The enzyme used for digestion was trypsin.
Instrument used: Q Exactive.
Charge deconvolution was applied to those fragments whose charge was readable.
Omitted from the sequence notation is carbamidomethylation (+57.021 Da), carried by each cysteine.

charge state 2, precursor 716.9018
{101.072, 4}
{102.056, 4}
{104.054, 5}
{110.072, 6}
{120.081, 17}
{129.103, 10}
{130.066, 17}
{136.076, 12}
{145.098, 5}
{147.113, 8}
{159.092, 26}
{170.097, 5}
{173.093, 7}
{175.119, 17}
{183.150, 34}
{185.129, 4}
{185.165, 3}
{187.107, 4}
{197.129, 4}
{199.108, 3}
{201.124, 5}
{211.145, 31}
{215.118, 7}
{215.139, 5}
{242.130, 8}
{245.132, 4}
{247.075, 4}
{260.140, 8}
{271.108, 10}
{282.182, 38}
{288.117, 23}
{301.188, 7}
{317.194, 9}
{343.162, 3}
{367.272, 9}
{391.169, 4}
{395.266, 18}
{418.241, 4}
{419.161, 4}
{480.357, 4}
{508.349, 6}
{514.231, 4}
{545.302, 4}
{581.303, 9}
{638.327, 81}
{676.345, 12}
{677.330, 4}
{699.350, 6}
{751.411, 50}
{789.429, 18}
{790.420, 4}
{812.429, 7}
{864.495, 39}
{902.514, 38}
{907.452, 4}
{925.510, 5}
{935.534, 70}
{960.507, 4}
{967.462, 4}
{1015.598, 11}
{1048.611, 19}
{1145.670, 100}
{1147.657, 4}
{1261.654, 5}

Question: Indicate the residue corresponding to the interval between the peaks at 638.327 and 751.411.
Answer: They sit 113.084 apart, and that matches leucine or isoleucine (L/I) (residue mass 113.084).

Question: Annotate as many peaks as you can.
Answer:
m/z 136.076: imm. Y
m/z 145.098: int(AT-CO)
m/z 159.092: imm. W
m/z 173.093: int(AT)
m/z 175.119: y1+
m/z 183.150: int(PL-CO)
m/z 185.129: int(LA)
m/z 199.108: int(TP)
m/z 211.145: int(PL)
m/z 260.140: a2+
m/z 282.182: int(PLA)
m/z 395.266: int(PLAL)
m/z 418.241: y4+
m/z 508.349: int(PLALL)
m/z 581.303: y5+
m/z 638.327: y6+
m/z 751.411: y7+
m/z 864.495: y8+
m/z 935.534: y9+
m/z 1048.611: y10+
m/z 1145.670: y11+

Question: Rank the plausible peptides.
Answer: WTPLALLGYATAR (0.98)

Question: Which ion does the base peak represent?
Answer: The ion at m/z 1145.670 is y11+, corresponding to the last 11 residues (PLALLGYATAR), charge 1+.